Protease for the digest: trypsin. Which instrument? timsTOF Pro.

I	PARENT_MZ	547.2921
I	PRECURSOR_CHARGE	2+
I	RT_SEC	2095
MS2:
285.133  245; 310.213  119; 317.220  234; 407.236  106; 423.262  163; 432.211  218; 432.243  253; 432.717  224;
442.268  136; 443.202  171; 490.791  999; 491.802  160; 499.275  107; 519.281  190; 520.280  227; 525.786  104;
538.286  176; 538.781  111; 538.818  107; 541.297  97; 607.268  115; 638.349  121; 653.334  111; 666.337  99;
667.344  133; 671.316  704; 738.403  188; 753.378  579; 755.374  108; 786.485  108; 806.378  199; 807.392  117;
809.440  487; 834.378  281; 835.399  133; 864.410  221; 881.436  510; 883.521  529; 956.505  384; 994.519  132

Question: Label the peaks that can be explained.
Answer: {"b6": 671.316, "y7": 809.440, "y8": 956.505, "b7": 834.378, "b2": 285.133, "y4-18": 520.280, "a7": 806.378, "y6": 738.403, "y4": 538.286, "b4": 443.202, "y3": 423.262, "p-17^2+": 538.781}

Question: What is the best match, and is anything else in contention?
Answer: HFASIDYIK
Confidence: secure, 99%
Other contenders: none close

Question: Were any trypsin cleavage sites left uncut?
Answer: The peptide contains none.

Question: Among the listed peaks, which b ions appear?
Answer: b2, b4, b6 and b7.

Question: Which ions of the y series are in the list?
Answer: y3, y4, y6, y7 and y8.

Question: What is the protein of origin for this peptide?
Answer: beta-N-acetylhexosaminidase (FSA04_06180, A0A5C6KGP9), residues 174 to 182; number of other genes with the same peptide: 5.